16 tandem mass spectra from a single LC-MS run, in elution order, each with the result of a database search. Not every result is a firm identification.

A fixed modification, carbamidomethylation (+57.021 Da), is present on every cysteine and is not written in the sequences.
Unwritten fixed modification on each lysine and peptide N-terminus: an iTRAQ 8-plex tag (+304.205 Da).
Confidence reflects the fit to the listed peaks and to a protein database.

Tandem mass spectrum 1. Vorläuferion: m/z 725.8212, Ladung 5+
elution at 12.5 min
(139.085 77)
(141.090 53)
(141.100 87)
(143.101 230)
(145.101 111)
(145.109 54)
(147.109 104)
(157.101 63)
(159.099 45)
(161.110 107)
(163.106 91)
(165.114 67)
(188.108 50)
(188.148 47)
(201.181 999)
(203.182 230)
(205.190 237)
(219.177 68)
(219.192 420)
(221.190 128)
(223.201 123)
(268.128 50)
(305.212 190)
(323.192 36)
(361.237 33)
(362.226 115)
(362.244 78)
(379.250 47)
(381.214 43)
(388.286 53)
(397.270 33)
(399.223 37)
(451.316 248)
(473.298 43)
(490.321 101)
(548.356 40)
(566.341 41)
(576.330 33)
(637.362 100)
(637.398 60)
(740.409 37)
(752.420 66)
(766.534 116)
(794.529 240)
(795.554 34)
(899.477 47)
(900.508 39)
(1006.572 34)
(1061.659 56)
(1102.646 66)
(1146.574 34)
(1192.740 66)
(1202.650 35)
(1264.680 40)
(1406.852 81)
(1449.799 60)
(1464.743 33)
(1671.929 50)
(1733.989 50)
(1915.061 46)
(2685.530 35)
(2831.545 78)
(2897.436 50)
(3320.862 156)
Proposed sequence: GKPSTLVDKDEGPGKFDADK
Match probability: 0.90
Identified fragments: y1 = 451.316; y2 = 566.341; y4 = 752.420; y5 = 899.477; y10 = 1671.929; y12+++ = 740.409; y18 = 2831.545; b2 = 794.529; b6 = 1192.740; b8 = 1406.852; b5-H2O = 1061.659; b7-H2O++ = 637.398; a2 = 766.534; whole tag = 305.212

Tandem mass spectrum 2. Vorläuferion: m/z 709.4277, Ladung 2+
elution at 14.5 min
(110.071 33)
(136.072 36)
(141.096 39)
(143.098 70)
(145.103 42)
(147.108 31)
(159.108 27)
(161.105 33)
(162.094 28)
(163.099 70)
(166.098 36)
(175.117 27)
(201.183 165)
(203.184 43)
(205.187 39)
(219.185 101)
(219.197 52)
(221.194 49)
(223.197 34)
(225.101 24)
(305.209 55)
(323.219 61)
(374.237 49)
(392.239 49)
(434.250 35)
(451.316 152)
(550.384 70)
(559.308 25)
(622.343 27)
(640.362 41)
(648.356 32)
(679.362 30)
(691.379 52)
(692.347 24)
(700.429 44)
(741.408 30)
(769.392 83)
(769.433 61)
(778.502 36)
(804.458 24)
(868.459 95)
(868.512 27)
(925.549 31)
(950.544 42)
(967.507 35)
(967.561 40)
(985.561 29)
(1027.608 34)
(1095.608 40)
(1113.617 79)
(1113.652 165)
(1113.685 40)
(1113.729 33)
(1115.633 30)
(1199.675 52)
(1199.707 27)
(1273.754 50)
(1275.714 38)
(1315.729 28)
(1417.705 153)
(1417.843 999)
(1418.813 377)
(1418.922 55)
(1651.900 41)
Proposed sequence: STFEVVK
Match probability: 0.90
Identified fragments: y1 = 451.316; y2 = 550.384; y4 = 778.502; y5 = 925.549; b1 = 392.239; b3 = 640.362; b4 = 769.392; b5 = 868.459; b3-H2O = 622.343; prec-H2O++ = 700.429; prec = 1417.843; whole tag = 305.209

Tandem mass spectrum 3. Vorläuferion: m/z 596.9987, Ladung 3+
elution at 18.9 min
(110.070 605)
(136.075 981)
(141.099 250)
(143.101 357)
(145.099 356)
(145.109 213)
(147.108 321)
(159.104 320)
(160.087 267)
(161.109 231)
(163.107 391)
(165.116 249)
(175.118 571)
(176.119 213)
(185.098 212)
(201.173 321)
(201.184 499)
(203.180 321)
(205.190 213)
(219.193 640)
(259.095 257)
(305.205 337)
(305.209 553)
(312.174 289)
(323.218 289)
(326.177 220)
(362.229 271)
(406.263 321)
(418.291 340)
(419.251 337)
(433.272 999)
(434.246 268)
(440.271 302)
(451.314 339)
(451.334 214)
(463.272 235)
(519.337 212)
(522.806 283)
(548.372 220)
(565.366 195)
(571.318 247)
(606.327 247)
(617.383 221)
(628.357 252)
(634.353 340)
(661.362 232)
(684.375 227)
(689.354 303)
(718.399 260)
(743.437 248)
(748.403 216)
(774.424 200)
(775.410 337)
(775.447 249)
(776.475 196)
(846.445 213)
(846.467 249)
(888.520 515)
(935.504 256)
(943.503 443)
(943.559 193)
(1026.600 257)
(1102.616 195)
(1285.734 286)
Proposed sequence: QIDGQPAGTSLLER
Match probability: 0.90
Identified fragments: y1 = 175.118; b1 = 433.272; b4 = 718.399; b5 = 846.467; b6 = 943.503; whole tag = 305.209

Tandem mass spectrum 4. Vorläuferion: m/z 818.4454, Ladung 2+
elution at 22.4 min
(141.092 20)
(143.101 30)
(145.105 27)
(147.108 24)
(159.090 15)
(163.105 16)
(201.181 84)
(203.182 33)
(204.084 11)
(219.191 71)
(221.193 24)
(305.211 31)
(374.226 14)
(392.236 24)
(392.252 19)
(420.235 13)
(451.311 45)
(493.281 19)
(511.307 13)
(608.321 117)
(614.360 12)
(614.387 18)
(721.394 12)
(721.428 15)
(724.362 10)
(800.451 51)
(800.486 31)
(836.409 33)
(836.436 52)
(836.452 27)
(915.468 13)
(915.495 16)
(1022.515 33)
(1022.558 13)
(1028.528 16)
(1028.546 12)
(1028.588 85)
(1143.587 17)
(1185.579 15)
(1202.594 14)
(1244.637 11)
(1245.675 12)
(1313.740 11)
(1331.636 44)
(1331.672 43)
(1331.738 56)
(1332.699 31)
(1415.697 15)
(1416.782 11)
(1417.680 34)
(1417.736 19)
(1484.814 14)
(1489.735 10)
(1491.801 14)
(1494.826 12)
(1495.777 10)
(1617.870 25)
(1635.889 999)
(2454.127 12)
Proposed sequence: DIATMWYK
Match probability: 0.90
Identified fragments: y1 = 451.311; y3 = 800.451; b1 = 420.235; b5 = 836.452; b6 = 1022.515; b7 = 1185.579; a1 = 392.236; prec = 1635.889; imm W = 159.090; whole tag = 305.211

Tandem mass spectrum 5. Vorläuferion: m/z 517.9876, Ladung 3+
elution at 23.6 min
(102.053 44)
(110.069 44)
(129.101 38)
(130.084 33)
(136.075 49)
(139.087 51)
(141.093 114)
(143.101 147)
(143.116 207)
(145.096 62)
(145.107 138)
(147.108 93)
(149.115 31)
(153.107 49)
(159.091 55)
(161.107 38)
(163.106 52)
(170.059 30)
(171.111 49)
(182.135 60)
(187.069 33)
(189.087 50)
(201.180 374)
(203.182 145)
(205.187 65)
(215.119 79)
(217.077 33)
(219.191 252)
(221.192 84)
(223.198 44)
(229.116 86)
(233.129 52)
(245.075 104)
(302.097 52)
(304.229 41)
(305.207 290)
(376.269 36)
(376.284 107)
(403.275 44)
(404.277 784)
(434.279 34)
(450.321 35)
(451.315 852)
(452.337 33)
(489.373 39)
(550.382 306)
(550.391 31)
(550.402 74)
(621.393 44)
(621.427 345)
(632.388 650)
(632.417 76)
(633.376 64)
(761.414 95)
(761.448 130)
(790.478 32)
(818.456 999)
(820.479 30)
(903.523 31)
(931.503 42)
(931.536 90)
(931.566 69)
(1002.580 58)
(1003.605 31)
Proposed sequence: VLDEGIAVK
Match probability: 0.99
Identified fragments: y1 = 451.315; y2 = 550.391; y3 = 621.427; b1 = 404.277; b3 = 632.388; b4 = 761.448; b5 = 818.456; b6 = 931.536; b7 = 1002.580; a1 = 376.284; a2 = 489.373; int DE = 245.075; int DEG = 302.097

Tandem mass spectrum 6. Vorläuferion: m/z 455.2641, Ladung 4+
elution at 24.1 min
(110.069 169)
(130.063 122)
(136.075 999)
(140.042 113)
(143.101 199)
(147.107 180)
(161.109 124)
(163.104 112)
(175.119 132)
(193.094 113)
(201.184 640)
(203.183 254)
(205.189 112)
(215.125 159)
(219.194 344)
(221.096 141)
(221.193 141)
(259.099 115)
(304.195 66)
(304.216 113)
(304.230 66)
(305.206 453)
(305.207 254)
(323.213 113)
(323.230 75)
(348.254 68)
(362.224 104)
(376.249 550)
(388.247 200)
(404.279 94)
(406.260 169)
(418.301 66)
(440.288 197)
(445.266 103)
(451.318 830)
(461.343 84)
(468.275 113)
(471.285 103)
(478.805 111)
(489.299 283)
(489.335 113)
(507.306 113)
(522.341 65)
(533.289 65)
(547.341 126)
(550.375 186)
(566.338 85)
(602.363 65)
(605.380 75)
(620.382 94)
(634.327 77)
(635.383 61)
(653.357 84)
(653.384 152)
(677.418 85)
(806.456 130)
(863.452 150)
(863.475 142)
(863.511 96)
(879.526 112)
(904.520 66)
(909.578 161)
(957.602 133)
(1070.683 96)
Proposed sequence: TTLGEGYELVK
Match probability: 0.99
Identified fragments: y1 = 451.318; b1 = 406.260; b2 = 507.306; b4 = 677.418; b5 = 806.456; b6 = 863.475; y4-NH3++ = 388.247; b2-H2O = 489.299; imm Y = 136.075

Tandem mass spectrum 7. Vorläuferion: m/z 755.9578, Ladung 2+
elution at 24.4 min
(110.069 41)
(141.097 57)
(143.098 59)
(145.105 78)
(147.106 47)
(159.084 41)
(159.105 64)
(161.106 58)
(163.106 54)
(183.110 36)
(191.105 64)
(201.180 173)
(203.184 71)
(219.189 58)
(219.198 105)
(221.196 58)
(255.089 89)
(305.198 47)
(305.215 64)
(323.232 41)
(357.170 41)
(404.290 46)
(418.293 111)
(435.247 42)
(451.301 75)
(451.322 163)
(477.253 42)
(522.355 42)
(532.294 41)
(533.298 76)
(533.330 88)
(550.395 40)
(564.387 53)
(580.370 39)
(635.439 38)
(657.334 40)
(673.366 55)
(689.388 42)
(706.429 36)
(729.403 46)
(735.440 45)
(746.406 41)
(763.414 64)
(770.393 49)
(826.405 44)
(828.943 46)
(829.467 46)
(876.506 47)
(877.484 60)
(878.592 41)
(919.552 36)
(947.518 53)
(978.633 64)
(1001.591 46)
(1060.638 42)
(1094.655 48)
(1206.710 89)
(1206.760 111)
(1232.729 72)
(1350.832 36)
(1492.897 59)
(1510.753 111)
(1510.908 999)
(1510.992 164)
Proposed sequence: IDTELALK
Match probability: 0.80
Competing matches: VETQNAIK (0.10)
More than one sequence is compatible with the scan.
Identified fragments for the first candidate: y1 = 451.322; y3 = 635.439; y6 = 978.633; b1 = 418.293; b2 = 533.330; b4 = 763.414; b5 = 876.506; b6 = 947.518; b7 = 1060.638; a6 = 919.552; whole tag = 305.215

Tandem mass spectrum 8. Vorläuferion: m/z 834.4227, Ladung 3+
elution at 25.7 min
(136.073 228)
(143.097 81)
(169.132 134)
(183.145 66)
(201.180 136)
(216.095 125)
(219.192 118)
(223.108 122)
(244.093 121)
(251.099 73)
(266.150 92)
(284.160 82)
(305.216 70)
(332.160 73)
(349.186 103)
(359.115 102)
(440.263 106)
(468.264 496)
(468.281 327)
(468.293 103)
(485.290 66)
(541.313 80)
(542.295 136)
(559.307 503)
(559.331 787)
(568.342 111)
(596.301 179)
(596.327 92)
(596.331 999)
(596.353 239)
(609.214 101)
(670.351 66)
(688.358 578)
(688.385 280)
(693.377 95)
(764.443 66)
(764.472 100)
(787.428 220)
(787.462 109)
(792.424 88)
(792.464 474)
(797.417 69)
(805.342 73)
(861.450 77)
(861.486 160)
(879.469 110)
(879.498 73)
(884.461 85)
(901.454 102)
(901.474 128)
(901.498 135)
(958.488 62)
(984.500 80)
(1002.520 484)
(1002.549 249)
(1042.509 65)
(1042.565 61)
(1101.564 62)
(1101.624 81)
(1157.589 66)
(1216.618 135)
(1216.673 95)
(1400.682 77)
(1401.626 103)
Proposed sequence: YQPVSYNEDVTNVEPLSSR
Match probability: 0.99
Identified fragments: y3 = 349.186; y5 = 559.331; y6 = 688.358; y7 = 787.428; y8 = 901.474; y9 = 1002.520; y11 = 1216.618; b1 = 468.281; b2 = 596.331; b3 = 693.377; b4 = 792.464; b5 = 879.498; b6 = 1042.565; b9 = 1400.682; y3-NH3 = 332.160; y5-H2O = 541.313; y5-NH3 = 542.295; y6-H2O = 670.351; y8-NH3 = 884.461; y9-H2O = 984.500; b5-H2O = 861.486; a2 = 568.342; int NE = 244.093; int PVS-H2O = 266.150; int PVS = 284.160; imm Y = 136.073; whole tag = 305.216

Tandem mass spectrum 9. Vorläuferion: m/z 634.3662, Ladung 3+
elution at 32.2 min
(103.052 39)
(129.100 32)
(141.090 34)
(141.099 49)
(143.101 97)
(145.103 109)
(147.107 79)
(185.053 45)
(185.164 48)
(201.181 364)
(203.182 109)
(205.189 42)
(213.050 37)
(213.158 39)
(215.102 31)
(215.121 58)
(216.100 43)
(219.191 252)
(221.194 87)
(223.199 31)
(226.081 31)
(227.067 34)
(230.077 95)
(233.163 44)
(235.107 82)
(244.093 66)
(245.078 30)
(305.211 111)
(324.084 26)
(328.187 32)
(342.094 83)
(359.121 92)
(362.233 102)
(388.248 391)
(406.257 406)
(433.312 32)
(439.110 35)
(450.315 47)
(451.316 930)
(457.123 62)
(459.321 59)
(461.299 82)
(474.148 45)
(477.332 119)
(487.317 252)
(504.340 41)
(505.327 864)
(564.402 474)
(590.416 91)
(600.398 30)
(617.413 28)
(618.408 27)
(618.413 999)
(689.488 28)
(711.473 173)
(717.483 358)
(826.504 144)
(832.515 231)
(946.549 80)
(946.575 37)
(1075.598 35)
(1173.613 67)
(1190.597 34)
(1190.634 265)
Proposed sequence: TVLVDNEDFLK
Match probability: 0.99
Identified fragments: y1 = 451.316; y2 = 564.402; y3 = 711.473; y4 = 826.504; b1 = 406.257; b2 = 505.327; b3 = 618.413; b4 = 717.483; b5 = 832.515; b6 = 946.549; b7 = 1075.598; b8 = 1190.634; b2-H2O = 487.317; b3-H2O = 600.398; b8-NH3 = 1173.613; a2 = 477.332; a3 = 590.416; a4 = 689.488; int VL-CO = 185.164; int VL = 213.158; int VD = 215.102; int NE-CO = 216.100; int NE-H2O = 226.081; int ED-H2O = 227.067; int DN = 230.077; int NE = 244.093; int ED = 245.078; int LVD = 328.187; int DNE = 359.121; int DNED = 474.148; whole tag = 305.211

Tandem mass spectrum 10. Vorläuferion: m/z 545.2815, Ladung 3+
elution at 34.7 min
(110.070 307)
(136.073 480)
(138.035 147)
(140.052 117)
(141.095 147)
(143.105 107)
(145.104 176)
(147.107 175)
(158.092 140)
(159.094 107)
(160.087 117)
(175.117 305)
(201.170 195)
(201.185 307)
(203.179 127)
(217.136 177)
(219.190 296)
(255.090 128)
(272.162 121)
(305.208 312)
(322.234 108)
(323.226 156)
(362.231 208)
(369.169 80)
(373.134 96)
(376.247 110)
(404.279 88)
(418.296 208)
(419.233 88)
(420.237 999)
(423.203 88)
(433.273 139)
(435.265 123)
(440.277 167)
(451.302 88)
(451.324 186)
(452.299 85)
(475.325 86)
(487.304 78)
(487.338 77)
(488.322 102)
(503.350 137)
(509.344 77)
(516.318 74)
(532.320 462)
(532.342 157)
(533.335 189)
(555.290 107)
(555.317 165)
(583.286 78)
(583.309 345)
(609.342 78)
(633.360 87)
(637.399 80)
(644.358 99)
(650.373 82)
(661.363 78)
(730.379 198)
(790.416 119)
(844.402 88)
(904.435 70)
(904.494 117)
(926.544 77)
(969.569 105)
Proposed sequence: DYFNEEPFLR
Match probability: 0.99
Identified fragments: y1 = 175.117; y3 = 435.265; y4 = 532.320; y5 = 661.363; y6 = 790.416; y7 = 904.435; b1 = 420.237; b2 = 583.309; b3 = 730.379; b4 = 844.402; y1-NH3 = 158.092; a2 = 555.317; int NEE = 373.134; imm Y = 136.073; whole tag = 305.208

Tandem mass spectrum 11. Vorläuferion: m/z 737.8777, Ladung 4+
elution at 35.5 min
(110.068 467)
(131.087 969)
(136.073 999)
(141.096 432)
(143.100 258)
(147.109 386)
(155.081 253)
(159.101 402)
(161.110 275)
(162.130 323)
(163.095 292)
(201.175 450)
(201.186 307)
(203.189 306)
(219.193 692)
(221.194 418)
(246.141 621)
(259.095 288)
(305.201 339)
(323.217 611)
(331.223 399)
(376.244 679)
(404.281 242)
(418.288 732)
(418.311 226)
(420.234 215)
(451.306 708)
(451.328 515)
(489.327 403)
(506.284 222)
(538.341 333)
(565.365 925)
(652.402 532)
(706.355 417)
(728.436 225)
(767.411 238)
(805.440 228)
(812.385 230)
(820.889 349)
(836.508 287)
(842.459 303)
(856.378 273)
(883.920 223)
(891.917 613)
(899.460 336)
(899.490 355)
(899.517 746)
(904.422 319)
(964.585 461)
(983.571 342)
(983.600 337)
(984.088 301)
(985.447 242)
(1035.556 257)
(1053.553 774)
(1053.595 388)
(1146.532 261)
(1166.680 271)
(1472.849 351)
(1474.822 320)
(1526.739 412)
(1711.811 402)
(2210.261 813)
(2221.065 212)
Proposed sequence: LFYGGGPGIAANDTFGSVGAGTTSDRR
Match probability: 0.90
Identified fragments: y2 = 331.223; y14++ = 706.355; y15 = 1526.739; y16++ = 820.889; y17 = 1711.811; y18++ = 891.917; y24 = 2221.065; b2 = 565.365; b3 = 728.436; b5 = 842.459; b6 = 899.490; b8 = 1053.553; y12-NH3 = 1146.532; y16-NH3++ = 812.385; b8-H2O = 1035.556; imm Y = 136.073

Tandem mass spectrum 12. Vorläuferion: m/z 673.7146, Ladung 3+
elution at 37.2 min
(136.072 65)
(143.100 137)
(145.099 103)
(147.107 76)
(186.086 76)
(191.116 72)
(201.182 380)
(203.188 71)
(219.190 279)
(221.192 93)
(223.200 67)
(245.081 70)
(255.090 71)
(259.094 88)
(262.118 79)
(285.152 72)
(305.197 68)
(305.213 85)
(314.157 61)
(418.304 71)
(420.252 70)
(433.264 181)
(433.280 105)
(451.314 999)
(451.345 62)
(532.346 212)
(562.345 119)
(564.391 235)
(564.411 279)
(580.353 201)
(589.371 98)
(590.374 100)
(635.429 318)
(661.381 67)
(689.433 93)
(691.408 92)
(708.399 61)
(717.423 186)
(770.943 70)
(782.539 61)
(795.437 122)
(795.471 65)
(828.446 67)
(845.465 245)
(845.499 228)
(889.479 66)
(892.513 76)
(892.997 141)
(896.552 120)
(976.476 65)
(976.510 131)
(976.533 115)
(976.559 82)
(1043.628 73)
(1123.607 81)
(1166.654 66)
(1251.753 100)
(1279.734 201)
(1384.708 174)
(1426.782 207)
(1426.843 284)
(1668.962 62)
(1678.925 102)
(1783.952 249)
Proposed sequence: QVGQQMFNFAIK
Match probability: 0.99
Identified fragments: y1 = 451.314; y2 = 564.411; y3 = 635.429; y5 = 896.552; y6 = 1043.628; b1 = 433.264; b2 = 532.346; b3 = 589.371; b4 = 717.423; b5 = 845.465; b6 = 976.510; b7 = 1123.607; b9 = 1384.708; b5-NH3 = 828.446; whole tag = 305.213

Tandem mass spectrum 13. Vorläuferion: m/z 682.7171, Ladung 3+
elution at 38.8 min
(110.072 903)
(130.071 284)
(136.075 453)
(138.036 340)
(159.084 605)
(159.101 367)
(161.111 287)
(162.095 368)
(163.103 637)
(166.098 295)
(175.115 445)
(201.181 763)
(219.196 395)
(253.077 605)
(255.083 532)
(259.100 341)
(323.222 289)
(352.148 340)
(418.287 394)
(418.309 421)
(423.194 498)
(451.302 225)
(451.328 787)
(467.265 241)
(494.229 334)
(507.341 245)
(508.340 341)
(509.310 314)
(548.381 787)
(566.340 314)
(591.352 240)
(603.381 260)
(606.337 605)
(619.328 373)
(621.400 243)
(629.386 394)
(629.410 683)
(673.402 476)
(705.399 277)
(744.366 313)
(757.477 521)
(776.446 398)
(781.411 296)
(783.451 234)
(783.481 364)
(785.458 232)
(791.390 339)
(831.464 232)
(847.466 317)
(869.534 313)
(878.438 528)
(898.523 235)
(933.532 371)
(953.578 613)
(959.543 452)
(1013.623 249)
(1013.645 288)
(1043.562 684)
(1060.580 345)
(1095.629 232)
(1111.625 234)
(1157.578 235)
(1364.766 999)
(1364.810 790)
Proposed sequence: DSVVALGGPSWTVQLGR
Match probability: 0.90
Identified fragments: y6 = 673.402; y9 = 1043.562; b3 = 606.337; b4 = 705.399; b5 = 776.446

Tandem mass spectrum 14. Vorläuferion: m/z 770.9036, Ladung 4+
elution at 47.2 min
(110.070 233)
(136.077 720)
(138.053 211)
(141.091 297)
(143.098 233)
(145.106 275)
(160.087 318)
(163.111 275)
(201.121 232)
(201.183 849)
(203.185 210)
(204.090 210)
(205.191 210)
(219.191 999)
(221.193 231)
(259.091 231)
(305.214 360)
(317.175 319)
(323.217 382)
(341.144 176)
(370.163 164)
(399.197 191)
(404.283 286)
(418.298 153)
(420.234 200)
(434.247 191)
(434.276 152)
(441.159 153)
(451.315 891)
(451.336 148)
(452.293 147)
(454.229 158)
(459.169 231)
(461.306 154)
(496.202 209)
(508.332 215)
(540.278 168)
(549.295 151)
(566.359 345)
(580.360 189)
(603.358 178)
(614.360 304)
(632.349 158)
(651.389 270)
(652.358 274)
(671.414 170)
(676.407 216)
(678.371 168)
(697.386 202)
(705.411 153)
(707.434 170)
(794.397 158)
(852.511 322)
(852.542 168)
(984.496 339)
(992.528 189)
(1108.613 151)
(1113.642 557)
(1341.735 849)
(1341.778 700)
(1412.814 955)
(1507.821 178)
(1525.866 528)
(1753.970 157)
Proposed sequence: KDFNIDALLDDDLGDDMDK
Match probability: 0.98
Identified fragments: y1 = 451.315; y3 = 697.386; b2 = 852.542; b4 = 1113.642; b6 = 1341.778; b7 = 1412.814; b8 = 1525.866; b10 = 1753.970; b12++ = 992.528; y4-H2O = 794.397; y7-H2O++ = 540.278; int LDDD = 459.169; whole tag = 305.214

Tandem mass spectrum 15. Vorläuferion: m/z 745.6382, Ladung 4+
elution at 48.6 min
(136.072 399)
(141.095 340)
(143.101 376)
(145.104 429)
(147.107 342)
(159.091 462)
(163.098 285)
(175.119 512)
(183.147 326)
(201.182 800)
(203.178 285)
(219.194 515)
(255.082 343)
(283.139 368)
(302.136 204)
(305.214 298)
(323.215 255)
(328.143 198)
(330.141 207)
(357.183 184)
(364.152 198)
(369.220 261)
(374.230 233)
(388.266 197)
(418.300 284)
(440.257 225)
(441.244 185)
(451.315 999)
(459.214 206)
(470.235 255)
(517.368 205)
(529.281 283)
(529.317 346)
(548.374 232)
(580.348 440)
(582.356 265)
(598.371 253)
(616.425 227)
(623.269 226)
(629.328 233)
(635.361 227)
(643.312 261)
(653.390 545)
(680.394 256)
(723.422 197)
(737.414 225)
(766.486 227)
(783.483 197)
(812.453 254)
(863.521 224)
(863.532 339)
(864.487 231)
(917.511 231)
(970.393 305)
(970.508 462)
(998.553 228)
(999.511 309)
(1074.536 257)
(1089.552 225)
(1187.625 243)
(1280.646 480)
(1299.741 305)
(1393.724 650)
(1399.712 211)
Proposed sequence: SHPWWPGQIFESSDASPLAMK
Match probability: 0.90
Identified fragments: y1 = 451.315; y2 = 582.356; y3 = 653.390; y4 = 766.486; y5 = 863.532; b8 = 1280.646; b9 = 1393.724; a3 = 598.371; int PGQ = 283.139; imm W = 159.091

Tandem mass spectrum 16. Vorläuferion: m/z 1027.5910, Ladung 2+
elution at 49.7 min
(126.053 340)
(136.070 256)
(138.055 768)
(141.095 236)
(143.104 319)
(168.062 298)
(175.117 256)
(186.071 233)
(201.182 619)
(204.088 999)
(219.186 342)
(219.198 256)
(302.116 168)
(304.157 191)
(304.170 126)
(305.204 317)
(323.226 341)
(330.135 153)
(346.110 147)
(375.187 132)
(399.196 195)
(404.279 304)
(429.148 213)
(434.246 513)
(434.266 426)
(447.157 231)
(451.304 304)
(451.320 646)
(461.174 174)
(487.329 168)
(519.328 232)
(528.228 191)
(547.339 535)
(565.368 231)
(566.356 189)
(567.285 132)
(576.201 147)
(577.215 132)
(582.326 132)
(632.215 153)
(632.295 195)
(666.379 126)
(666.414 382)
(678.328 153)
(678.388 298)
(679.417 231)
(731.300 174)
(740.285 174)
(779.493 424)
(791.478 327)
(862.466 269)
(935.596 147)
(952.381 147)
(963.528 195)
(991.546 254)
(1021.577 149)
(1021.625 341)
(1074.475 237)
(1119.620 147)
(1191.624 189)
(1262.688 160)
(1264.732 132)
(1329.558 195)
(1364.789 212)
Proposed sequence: ELMLAEEAALLDK
Match probability: 0.99
Identified fragments: y1 = 451.320; y2 = 566.356; y3 = 679.417; b2 = 547.339; b3 = 678.388; b4 = 791.478; b6 = 991.546; b8 = 1191.624

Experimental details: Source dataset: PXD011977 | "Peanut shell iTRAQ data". This one is from Arachis hypogaea. Sample conditions: run type: fraction series; material: shell; extract: high-pH reversed-phase peptide fraction; itraq channels: mixed treatment conditions. The enzyme used for digestion was trypsin. Instrument used: TripleTOF 5600.